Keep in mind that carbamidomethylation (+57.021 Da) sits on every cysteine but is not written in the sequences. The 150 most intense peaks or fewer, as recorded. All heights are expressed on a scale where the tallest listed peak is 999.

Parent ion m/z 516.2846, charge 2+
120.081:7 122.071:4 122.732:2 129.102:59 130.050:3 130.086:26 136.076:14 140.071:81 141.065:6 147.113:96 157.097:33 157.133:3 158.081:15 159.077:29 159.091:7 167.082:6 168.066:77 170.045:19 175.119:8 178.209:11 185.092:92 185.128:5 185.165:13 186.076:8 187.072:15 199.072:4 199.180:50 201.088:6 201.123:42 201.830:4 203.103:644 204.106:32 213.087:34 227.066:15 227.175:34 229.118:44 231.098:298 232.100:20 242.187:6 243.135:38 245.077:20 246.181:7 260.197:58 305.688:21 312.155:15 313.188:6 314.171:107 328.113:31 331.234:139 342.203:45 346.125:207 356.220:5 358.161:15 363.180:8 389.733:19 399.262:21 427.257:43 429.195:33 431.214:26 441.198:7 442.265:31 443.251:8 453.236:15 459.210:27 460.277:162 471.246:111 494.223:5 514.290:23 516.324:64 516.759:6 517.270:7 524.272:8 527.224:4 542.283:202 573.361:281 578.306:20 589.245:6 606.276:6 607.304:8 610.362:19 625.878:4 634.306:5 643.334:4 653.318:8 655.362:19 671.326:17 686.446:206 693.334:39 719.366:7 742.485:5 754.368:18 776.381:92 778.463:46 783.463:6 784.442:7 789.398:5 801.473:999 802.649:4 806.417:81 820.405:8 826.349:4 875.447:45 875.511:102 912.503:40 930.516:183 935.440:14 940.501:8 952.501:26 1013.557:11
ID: TEDIIEAIK [0.99]
Mods: none
Elemental formula: C45H78N10O17
Precursor mass error: +0.0 ppm
Matched intensity: 73%
Bond coverage: 8 of 8
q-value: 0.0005
Species: Trichoplusia ni
Order taken from the database: none
Peaks accounted for: 129.102 = y1-H2O, 130.086 = y1-NH3, 147.113 = y1, 157.133 = AI-CO internal, 185.128 = AI internal, 199.180 = II-CO internal, 201.088 = EA internal, 201.123 = DI-CO internal, 203.103 = a2, 204.106 = a2 isotope, 213.087 = b2-H2O, 227.066 = ED-H2O internal, 227.175 = II internal, 229.118 = DI internal, 231.098 = b2, 232.100 = b2 isotope, 242.187 = y2-H2O, 243.135 = IE internal, 245.077 = ED internal, 260.197 = y2, 314.171 = IEA internal, 328.113 = b3-H2O, 331.234 = y3, 342.203 = DII internal, 346.125 = b3, 356.220 = IIE internal, 358.161 = EDI internal, 427.257 = IIEA internal, 431.214 = a4, 441.198 = b4-H2O, 442.265 = y4-H2O, 443.251 = y4-NH3, 459.210 = b4, 460.277 = y4, 471.246 = EDII internal, 573.361 = y5, 686.446 = y6, 754.368 = b7-H2O, 783.463 = y7-H2O, 784.442 = y7-NH3, 801.473 = y7, 912.503 = y8-H2O, 930.516 = y8

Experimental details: The study covers Spodoptera frugiperda and Trichoplusia ni. Experimental condition: strain: High Five; material: cells; extract: tryptic peptides, high pH reversed-phase prefractionated; method: MaxQuant Andromeda peak list, HCD FTMS. The digesting enzyme was trypsin. The software merged each recognised isotope cluster into one peak at charge 1.